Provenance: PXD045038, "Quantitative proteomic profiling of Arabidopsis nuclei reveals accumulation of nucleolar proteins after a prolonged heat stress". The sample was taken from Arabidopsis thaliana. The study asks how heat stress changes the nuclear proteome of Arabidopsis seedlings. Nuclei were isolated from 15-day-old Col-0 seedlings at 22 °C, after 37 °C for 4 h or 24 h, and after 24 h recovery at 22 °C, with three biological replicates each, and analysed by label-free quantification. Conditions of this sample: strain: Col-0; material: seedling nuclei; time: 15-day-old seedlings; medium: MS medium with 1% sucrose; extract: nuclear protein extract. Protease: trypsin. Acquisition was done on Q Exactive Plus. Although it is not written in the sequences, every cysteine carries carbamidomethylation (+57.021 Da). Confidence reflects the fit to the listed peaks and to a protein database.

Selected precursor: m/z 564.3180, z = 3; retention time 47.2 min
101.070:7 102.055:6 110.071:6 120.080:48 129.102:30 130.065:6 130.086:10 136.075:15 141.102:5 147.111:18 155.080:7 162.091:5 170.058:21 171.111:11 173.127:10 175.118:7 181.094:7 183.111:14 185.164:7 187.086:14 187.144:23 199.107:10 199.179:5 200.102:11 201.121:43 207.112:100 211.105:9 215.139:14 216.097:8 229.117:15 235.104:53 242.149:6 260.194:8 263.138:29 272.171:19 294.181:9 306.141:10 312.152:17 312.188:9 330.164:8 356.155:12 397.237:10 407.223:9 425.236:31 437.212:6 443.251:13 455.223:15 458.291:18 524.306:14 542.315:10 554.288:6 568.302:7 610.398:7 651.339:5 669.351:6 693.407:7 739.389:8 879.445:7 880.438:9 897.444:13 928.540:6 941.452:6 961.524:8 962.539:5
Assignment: SFAPTLIDM(ox)LKPTIK, probability 0.90
PTMs: oxidation on M9 | Elemental formula: C78H131N17O22S | Precursor error: -3.2 ppm | Intensity explained: 35%
Fragment matches:
147.111,y1
260.194,y2
458.291,y4
961.524,y8
693.407,y12²⁺
235.104,b2
306.141,b3
129.102,y1-H2O
130.086,y1-NH3
207.112,a2
312.188,int. PTL
120.080,imm(F)